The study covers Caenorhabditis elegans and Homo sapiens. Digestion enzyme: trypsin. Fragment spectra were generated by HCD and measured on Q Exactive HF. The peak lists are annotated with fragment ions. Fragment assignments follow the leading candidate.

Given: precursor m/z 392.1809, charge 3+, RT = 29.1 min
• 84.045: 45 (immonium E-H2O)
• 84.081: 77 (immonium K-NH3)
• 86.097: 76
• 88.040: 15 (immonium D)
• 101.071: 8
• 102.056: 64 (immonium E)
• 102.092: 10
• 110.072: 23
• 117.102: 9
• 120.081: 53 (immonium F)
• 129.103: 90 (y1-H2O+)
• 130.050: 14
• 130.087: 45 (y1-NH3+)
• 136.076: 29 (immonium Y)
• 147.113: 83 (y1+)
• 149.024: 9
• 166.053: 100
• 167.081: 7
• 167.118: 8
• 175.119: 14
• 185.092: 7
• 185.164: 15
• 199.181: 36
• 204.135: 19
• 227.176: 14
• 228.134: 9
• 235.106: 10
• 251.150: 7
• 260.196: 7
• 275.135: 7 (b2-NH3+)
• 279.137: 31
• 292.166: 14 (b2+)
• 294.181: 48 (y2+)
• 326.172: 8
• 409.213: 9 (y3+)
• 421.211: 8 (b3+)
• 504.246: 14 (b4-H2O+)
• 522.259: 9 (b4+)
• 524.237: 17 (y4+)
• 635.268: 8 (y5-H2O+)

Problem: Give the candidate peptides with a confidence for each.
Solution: {"KYETEDDFK": 0.99}